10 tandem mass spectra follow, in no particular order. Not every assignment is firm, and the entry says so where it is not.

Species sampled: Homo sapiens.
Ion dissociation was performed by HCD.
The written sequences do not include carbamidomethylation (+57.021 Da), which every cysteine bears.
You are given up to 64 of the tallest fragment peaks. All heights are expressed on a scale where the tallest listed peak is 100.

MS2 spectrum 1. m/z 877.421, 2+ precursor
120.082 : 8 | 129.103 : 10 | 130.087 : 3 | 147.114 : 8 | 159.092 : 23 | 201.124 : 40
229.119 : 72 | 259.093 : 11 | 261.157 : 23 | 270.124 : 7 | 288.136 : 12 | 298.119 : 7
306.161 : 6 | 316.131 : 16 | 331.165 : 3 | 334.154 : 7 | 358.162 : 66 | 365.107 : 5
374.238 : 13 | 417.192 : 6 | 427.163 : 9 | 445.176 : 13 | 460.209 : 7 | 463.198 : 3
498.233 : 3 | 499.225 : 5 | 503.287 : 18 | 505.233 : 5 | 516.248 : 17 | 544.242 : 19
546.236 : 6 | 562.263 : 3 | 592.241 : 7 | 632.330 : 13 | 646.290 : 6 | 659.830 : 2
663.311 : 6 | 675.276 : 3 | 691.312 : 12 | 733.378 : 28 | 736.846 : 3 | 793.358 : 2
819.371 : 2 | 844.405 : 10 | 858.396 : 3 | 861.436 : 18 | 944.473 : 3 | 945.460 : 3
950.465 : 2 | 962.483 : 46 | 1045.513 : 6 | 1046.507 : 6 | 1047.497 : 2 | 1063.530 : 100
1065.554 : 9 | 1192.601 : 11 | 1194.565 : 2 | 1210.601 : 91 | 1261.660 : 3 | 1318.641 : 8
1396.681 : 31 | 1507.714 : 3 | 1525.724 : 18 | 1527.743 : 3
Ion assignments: F immonium at 120.082; y1-H2O at 129.103; y1-NH3 at 130.087; y1 at 147.114; W immonium at 159.092; a2 at 201.124; b2 at 229.119; int(EQ(+0.98)) at 259.093; y2 at 261.157; int(Q(+0.98)W-CO) at 288.136; int(WF-CO) at 306.161; int(Q(+0.98)W) at 316.131; int(TTQ) at 331.165; int(WF) at 334.154; b3 at 358.162; y3 at 374.238; int(EQ(+0.98)W-H2O) at 427.163; int(EQ(+0.98)W) at 445.176; int(TQTE) at 460.209; int(Q(+0.98)WF) at 463.198; y4 at 503.287; a4 at 516.248; b4 at 544.242; int(EQ(+0.98)WF) at 592.241; y5 at 632.330; b5 at 691.312; y6 at 733.378; y13-NH3^2 at 819.371; y7-NH3 at 844.405; y7 at 861.436; y8-H2O at 944.473; y8-NH3 at 945.460; y8 at 962.483; y9-H2O at 1045.513; y9-NH3 at 1046.507; y9 at 1063.530; y10-H2O at 1192.601; y10 at 1210.601; y11 at 1396.681; y12-H2O at 1507.714; y12 at 1525.724
Putative peptide: VEQ(+0.98)WFTTQTEELNK - firm
Modifications: deamidation on Q3 | Backbone bonds with an ion: 12 of 13

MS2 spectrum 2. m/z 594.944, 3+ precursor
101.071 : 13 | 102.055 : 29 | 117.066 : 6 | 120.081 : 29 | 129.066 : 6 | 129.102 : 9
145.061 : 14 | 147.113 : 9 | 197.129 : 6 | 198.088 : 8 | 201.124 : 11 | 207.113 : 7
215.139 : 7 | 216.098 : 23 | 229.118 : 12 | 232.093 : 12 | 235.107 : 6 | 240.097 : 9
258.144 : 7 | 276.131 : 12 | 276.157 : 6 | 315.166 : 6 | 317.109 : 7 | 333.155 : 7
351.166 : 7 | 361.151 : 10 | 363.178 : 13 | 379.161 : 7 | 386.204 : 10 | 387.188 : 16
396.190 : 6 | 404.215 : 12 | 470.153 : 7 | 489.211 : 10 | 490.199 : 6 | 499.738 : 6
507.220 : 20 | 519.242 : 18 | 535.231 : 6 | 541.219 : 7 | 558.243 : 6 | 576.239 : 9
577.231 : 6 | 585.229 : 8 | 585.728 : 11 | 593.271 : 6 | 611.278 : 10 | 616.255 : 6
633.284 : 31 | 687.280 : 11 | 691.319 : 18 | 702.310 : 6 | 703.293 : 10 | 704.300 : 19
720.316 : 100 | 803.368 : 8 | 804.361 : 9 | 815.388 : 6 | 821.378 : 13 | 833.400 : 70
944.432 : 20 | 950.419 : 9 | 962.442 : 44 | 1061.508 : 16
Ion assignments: Q immonium at 101.071; E immonium at 102.055; a2 at 117.066; F immonium at 120.081; y1-H2O at 129.102; b2 at 145.061; y1 at 147.113; int(QS-H2O) at 198.088; int(LS) at 201.124; int(SF-CO) at 207.113; int(QS) at 216.098; int(VE) at 229.118; b3 at 232.093; int(SF) at 235.107; y2-H2O at 258.144; y2 at 276.157; int(SQV) at 315.166; int(SND) at 317.109; a4 at 351.166; b4-H2O at 361.151; b4 at 379.161; y3-H2O at 386.204; y3-NH3 at 387.188; y3 at 404.215; b5-H2O at 489.211; b5 at 507.220; y4 at 519.242; b6-H2O at 576.239; b6-NH3 at 577.231; y5-NH3 at 616.255; y5 at 633.284; y6-H2O at 702.310; y6-NH3 at 703.293; b7-H2O at 704.300; y6 at 720.316; b8-H2O at 803.368; y7-H2O at 815.388; b8 at 821.378; y7 at 833.400; y8-H2O at 944.432; b9 at 950.419; y8 at 962.442; y9 at 1061.508
Putative peptide: SGSFQSQVELSNDQEK - firm
Modifications: none | Backbone bonds with an ion: 13 of 15

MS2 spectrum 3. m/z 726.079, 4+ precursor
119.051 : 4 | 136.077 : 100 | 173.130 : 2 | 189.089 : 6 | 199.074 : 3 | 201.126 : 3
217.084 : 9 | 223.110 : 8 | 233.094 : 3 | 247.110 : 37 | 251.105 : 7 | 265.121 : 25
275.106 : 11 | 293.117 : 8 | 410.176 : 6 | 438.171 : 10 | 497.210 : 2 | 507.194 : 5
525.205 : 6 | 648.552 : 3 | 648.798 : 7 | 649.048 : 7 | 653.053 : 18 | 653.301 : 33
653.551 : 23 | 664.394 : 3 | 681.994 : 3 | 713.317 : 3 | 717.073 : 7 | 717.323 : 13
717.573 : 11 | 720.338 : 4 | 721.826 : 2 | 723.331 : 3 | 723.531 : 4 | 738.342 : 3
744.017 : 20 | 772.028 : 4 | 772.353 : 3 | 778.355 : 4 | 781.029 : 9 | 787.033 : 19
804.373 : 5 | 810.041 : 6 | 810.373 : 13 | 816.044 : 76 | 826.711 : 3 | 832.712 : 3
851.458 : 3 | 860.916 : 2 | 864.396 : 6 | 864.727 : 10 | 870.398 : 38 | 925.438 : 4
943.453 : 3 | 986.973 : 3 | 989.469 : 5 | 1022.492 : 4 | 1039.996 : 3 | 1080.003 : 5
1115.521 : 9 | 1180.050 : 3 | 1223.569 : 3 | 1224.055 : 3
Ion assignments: Y immonium at 136.077; a2 at 265.121; b2-H2O at 275.106; y22^4 at 653.053; y22^4 isotope at 653.301; y22^4 2nd isotope at 653.551; y17^3 at 681.994; y18^3 at 720.338; precursor-NH3^4 at 721.826; y19^3 at 744.017; y20^3 at 787.033; y21^3 at 816.044; y22^3 at 870.398; y15^2 at 943.453; y16^2 at 986.973; y17^2 at 1022.492; y18^2 at 1080.003; y19^2 at 1115.521; y20^2 at 1180.050; y21^2 at 1223.569
Putative peptide: EYYSEADASHCIQQILEAVLHCHQ - good
Modifications: only the fixed ones | Backbone bonds with an ion: 8 of 23

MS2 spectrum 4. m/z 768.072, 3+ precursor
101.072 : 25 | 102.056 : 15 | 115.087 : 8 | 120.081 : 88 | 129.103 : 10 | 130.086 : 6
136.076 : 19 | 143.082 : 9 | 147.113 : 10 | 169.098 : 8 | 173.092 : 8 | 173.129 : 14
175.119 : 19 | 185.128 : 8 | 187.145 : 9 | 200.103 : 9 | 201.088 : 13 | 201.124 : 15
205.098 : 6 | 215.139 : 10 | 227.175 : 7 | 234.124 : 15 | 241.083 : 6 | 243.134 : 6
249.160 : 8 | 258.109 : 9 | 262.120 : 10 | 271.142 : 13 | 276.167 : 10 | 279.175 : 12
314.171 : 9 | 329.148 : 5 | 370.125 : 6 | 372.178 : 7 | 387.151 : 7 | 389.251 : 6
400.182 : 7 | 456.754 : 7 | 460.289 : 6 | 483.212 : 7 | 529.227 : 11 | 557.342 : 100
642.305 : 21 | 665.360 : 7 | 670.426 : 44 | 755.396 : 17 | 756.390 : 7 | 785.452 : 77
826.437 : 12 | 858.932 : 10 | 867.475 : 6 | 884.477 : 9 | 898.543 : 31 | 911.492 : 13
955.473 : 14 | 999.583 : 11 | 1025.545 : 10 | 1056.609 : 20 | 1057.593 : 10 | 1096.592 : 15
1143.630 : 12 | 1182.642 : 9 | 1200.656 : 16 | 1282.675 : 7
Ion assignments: E immonium at 102.056; F immonium at 120.081; int(PA) at 169.098; int(AE-CO) at 173.092; y1 at 175.119; int(LA) at 185.128; int(TL-CO) at 187.145; int(AE) at 201.088; int(FG) at 205.098; int(TL) at 215.139; int(LL) at 227.175; int(EL) at 243.134; y2 at 276.167; y5^2 at 279.175; int(LAE) at 314.171; int(EEL) at 372.178; y3 at 389.251; y4 at 460.289; b4 at 529.227; y5 at 557.342; y13-H2O^2 at 665.360; y6 at 670.426; b6 at 755.396; y7 at 785.452; b7 at 826.437; y8 at 898.543; b8 at 955.473; y9 at 999.583; y10 at 1056.609; y11 at 1143.630; y12-H2O at 1182.642; y12 at 1200.656
Putative peptide: (+43.01)-AREELLAEFGSGTLDLPALTR - good
Modifications: carbamylation on the N-terminus | Backbone bonds with an ion: 16 of 20

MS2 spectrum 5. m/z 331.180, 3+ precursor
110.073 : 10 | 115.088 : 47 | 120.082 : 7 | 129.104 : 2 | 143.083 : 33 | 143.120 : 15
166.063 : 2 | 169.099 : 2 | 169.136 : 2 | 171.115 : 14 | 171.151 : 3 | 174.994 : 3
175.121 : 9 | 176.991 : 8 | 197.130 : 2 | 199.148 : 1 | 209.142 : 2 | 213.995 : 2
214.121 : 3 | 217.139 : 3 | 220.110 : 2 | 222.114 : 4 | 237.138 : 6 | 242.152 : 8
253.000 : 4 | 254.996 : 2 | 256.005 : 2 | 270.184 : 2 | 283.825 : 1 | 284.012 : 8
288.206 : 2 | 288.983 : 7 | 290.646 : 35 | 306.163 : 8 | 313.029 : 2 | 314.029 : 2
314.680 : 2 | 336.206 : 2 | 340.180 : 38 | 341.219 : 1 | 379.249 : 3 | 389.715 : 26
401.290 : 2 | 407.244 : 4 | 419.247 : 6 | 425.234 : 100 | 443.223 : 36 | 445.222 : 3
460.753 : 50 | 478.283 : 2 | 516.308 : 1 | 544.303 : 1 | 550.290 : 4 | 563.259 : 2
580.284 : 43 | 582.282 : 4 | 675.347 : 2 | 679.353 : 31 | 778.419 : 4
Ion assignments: H immonium at 110.073; a2 at 115.088; b2 at 143.083; int(AV-CO) at 143.120; int(AV) at 171.115; int(VV-CO) at 171.151; y1 at 175.121; int(VV) at 199.148; int(VH-CO) at 209.142; b3 at 214.121; y3^2 at 222.114; int(VH) at 237.138; int(AAV) at 242.152; int(AVV) at 270.184; y7^3 at 283.825; y4^2 at 290.646; y2 at 306.163; int(VVH) at 336.206; y5^2 at 340.180; int(AAVV) at 341.219; y6^2 at 389.715; int(AVVH) at 407.244; y7^2 at 425.234; y3 at 443.223; y8^2 at 460.753; y4-NH3 at 563.259; y4 at 580.284; y5 at 679.353; y6 at 778.419
Putative peptide: AAAVVHHMR - good
Modifications: none | Backbone bonds with an ion: 8 of 8

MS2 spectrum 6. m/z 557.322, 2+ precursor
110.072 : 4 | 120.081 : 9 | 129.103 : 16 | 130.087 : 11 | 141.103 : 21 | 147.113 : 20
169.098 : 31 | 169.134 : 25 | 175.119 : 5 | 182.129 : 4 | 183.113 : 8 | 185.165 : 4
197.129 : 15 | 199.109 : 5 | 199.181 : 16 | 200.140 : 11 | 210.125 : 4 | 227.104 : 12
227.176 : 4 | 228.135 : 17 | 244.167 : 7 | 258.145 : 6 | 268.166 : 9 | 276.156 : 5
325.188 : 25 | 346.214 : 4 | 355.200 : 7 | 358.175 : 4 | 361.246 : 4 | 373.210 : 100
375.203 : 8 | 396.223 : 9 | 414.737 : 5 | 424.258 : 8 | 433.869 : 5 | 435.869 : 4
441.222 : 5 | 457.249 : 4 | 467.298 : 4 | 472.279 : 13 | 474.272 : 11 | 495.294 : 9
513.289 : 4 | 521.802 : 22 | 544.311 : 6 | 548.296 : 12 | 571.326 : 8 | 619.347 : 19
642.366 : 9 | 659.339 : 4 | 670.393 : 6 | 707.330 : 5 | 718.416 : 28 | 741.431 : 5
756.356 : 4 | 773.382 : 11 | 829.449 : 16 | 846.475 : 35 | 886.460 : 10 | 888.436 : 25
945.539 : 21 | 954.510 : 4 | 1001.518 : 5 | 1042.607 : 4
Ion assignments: F immonium at 120.081; y1-H2O at 129.103; y1-NH3 at 130.087; a2 at 141.103; y1 at 147.113; b2 at 169.098; int(PV-CO) at 169.134; int(PV) at 197.129; int(PE-CO) at 199.109; int(VQ-CO) at 200.140; int(PE) at 227.104; int(VQ) at 228.135; y2-H2O at 258.145; b3 at 268.166; y2 at 276.156; int(PVQ) at 325.188; int(VFV) at 346.214; y3-H2O at 355.200; y3 at 373.210; int(QVF) at 375.203; b4 at 396.223; y7-H2O^2 at 414.737; int(PVQV) at 424.258; a5 at 467.298; y4 at 472.279; int(VQVF) at 474.272; b5 at 495.294; y9-NH3^2 at 513.289; y9^2 at 521.802; int(PVQVF) at 571.326; y5 at 619.347; b6 at 642.366; int(PVQVFV) at 670.393; y6 at 718.416; b7 at 741.431; y7-NH3 at 829.449; y7 at 846.475; y8 at 945.539; y9 at 1042.607
Putative peptide: APVQVFVPEK - firm
Modifications: none | Backbone bonds with an ion: 9 of 9

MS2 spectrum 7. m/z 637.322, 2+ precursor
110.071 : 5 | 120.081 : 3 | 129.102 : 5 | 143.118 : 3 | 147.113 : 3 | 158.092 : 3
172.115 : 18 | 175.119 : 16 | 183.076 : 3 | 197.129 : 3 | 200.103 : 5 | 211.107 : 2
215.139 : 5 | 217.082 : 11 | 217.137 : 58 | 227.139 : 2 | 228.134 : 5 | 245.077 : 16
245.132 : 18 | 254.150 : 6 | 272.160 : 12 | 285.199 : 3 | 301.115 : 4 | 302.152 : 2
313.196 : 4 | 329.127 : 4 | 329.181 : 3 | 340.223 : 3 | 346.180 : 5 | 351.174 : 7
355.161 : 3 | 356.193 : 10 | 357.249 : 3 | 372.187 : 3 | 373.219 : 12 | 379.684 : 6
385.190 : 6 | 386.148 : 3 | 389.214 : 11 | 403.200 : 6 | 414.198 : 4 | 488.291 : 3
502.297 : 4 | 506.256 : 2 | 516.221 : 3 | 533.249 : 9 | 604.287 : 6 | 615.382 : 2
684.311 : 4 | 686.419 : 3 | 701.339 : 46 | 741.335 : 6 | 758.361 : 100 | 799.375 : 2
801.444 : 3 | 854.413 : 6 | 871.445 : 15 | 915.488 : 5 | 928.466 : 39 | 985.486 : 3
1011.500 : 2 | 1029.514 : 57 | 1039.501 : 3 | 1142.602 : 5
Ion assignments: y1-NH3 at 158.092; y1 at 175.119; int(LT-H2O) at 197.129; int(LT) at 215.139; a2 at 217.137; int(GLG) at 228.134; b2 at 245.132; int(LTG-H2O) at 254.150; int(LTG) at 272.160; int(PAC) at 329.127; int(TGLG) at 329.181; b3 at 346.180; y6^2 at 351.174; y3-NH3 at 356.193; y3 at 373.219; y7^2 at 379.684; b4-H2O at 385.190; int(GPAC) at 386.148; b4 at 403.200; y10-H2O^2 at 506.256; y4-NH3 at 516.221; y4 at 533.249; y5 at 604.287; y6-NH3 at 684.311; y6 at 701.339; y7-NH3 at 741.335; y7 at 758.361; y8-NH3 at 854.413; y8 at 871.445; y9 at 928.466; y10-H2O at 1011.500; y10 at 1029.514; y11 at 1142.602
Putative peptide: MLTGLGPACPTR - firm
Modifications: only the fixed ones | Backbone bonds with an ion: 10 of 11
Probable co-eluting peptide: DEINDALINQK/2 at m/z 636.82, with y1 at 147.113; b2 at 245.077; y3 at 389.214; y4 at 502.297; y5 at 615.382; y6 at 686.419; y7 at 801.444; y8 at 915.488

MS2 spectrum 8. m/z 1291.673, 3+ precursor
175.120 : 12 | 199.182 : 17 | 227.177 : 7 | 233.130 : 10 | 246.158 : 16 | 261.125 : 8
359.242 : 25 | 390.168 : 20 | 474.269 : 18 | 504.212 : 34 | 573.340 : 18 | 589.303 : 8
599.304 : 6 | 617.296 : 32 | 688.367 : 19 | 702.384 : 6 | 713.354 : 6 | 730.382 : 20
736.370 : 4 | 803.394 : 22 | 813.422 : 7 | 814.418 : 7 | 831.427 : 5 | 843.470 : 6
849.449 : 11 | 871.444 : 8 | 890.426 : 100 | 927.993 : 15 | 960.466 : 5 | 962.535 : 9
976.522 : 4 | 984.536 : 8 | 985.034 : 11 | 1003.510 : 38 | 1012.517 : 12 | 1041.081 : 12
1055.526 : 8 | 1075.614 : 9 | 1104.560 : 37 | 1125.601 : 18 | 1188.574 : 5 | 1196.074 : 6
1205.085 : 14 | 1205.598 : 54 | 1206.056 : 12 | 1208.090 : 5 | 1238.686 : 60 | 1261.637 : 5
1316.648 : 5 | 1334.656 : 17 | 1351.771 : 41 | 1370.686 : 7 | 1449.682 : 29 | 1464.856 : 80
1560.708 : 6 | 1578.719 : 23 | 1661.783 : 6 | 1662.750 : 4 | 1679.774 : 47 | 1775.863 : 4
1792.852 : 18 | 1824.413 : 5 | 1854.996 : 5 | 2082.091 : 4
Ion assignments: y1 at 175.120; a2 at 199.182; b2 at 227.177; int(PY-CO) at 233.130; y2 at 246.158; int(PY) at 261.125; y3 at 359.242; int(PYE) at 390.168; y4 at 474.269; int(PYEN) at 504.212; y5 at 573.340; int(PSSLVD) at 599.304; int(PYENL) at 617.296; y6 at 688.367; int(PYENLL) at 730.382; y7 at 803.394; y8 at 890.426; b9 at 962.535; b17^2 at 984.536; b17^2 isotope at 985.034; y9 at 1003.510; b18^2 at 1041.081; b10 at 1075.614; y10 at 1104.560; y11-NH3 at 1188.574; y21-H2O^2 at 1196.074; y21^2 at 1205.085; y11 at 1205.598; b11 at 1238.686; y12-H2O at 1316.648; y12 at 1334.656; b12 at 1351.771; y13 at 1449.682; b13 at 1464.856; y14-H2O at 1560.708; y14 at 1578.719; y15-NH3 at 1662.750; y15 at 1679.774; y16 at 1792.852
Putative peptide: LIPSSLVDHLYLLPYENLLTEDETTISDDVDIAR - firm
Modifications: none | Backbone bonds with an ion: 23 of 33

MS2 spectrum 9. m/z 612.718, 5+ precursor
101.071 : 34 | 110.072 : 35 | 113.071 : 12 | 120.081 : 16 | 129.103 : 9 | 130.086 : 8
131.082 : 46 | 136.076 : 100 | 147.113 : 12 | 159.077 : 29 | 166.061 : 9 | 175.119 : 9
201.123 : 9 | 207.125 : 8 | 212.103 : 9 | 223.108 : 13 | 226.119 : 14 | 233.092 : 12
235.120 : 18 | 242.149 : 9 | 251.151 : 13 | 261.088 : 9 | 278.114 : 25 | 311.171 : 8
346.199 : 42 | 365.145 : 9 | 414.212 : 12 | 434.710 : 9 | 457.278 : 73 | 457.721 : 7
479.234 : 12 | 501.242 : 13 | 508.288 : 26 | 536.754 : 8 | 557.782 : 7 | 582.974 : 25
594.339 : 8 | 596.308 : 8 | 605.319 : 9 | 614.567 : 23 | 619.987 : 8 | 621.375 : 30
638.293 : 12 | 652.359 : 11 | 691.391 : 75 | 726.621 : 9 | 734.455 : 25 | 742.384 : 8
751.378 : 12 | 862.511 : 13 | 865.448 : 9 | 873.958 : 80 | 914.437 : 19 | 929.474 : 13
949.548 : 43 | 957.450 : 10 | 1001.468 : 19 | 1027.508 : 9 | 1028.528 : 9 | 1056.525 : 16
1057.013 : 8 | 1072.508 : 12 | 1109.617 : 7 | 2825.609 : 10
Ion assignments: Q immonium at 101.071; H immonium at 110.072; F immonium at 120.081; y1-H2O at 129.103; y1-NH3 at 130.086; Y immonium at 136.076; y1 at 147.113; int(PH-CO) at 207.125; int(PN) at 212.103; int(PQ) at 226.119; int(PH) at 235.120; int(LQ) at 242.149; int(IH) at 251.151; int(PNV) at 311.171; y6^2 at 346.199; int(YIH) at 414.212; y4 at 457.278; y15^3 at 582.974; y5 at 594.339; y6 at 691.391; y15-NH3^2 at 865.448; y15^2 at 873.958; y10 at 1109.617
Putative peptide: (+43.01)-SYIHLQGSDLRPQFHQFTAVPHPNVK - tentative

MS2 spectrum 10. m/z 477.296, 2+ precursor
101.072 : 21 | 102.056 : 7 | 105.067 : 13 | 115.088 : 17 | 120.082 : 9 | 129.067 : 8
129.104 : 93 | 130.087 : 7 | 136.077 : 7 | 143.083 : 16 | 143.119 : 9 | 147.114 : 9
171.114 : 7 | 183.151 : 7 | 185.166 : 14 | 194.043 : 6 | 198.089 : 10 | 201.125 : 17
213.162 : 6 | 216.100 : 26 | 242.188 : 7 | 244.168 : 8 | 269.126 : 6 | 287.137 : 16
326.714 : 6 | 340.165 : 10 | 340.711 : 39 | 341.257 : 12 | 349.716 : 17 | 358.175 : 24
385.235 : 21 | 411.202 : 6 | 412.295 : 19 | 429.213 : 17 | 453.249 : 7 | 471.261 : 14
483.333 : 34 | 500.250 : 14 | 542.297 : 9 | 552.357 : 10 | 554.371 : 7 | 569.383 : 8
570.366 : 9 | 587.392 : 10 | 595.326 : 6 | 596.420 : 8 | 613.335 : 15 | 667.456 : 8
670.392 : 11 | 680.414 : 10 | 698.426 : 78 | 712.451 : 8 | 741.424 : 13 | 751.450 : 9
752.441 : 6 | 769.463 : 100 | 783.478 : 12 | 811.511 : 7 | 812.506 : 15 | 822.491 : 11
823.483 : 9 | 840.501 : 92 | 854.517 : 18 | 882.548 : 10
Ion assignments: y1-NH3 at 130.087; y1 at 147.114; y2 at 244.168; y6^2 at 349.716; y7^2 at 385.235; y6 at 698.426; y7-NH3 at 752.441; y7 at 769.463; y8 at 840.501
Putative peptide: LAARALNPK - good
Modifications: none | Backbone bonds with an ion: 5 of 8